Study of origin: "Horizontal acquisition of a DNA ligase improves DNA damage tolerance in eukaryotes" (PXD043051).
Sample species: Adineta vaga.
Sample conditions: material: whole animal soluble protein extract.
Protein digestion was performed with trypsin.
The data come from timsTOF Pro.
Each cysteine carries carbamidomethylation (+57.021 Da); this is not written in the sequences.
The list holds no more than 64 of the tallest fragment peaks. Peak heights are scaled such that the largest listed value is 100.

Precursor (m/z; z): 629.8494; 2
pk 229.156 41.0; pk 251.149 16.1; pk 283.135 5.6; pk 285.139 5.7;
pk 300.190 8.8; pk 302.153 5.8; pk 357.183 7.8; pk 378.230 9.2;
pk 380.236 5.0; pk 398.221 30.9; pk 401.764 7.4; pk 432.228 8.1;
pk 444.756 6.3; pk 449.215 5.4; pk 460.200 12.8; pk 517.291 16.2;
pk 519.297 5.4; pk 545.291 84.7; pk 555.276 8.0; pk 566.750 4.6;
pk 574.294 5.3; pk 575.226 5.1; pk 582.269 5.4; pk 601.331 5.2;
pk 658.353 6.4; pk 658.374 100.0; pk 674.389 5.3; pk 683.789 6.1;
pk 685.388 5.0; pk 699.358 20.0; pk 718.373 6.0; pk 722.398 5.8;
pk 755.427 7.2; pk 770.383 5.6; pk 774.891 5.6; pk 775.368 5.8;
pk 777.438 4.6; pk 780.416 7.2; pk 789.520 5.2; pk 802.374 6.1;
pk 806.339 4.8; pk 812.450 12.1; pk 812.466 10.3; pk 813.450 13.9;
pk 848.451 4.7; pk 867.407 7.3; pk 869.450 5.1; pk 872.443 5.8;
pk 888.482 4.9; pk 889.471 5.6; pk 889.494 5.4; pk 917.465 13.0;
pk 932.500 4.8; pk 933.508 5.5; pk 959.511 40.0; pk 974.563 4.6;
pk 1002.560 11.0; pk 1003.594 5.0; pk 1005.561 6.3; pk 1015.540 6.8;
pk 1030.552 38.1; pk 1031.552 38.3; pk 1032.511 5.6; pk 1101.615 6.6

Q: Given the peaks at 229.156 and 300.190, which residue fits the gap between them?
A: That is a gap of 71.034, so it matches alanine (A) (residue mass 71.037).

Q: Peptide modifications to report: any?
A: None.

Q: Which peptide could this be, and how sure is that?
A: LHFFIPGFAPL (99%)

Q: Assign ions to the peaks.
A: 229.156 [y2], 300.190 [y3], 601.331 [y6], 251.149 [b2], 398.221 [b3], 545.291 [b4], 658.374 [b5], 755.427 [b6], 812.450 [b7], 959.511 [b8], 1030.552 [b9], 517.291 [a4], 1002.560 [a9], 302.153 [internal PGF], 1031.552 [b9 isotope]

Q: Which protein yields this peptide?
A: Tubulin beta chain (EDS130_LOCUS46059, A0A815WZ97, Adineta ricciae), residues 263 to 273 (shared; other genes: 4).

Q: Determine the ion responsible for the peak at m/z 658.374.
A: m/z 658.374 = b5; the first 5 residues (LHFFI), charge 1+.

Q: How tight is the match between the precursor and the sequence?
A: The error is -5.4 ppm relative to the theoretical m/z of 629.8528.

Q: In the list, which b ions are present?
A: b2, b3, b4, b5, b6, b7, b8 and b9.